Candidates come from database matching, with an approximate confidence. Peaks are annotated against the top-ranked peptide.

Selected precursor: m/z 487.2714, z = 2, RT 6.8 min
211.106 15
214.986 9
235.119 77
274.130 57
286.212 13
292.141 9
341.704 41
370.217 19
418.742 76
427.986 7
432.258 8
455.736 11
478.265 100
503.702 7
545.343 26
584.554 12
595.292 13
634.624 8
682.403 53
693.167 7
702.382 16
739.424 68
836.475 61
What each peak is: 235.12 is b2, 274.13 is b3-H2O, 292.14 is b3, 341.70 is y5(2+), 370.22 is y6(2+), 418.74 is y7(2+), 432.26 is y3, 478.27 is precursor-H2O(2+), 545.34 is y4, 682.40 is y5, 739.42 is y6, 836.48 is y7
Candidates, best first: {"HPGHLK(+72.02)GR": "90%"}
Mods: lactylation on K6
Formula: C42H68N16O11
Theoretical neutral mass: 972.5253 Da
Precursor mass error: +3.0 ppm
Matched intensity: 83%
Backbone bonds with an ion: 5 of 7
From protein: ATP-dependent DNA/RNA helicase DHX36 (DHX36, Q9H2U1)
Residues: 53-60
Neutral mass: 972.528 Da
Residues whose order the peaks leave open: K6-R8

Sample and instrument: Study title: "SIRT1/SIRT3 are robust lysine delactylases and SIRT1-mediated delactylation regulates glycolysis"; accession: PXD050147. The sample was sourced from Homo sapiens. The sample: strain: HepG2; material: cells; health: hepatoblastoma; genotype: wild type; extract: lysine lactylation peptide enrichment (pan anti-Kla). enzyme=trypsin. How were the spectra acquired? On Q Exactive HF, using HCD.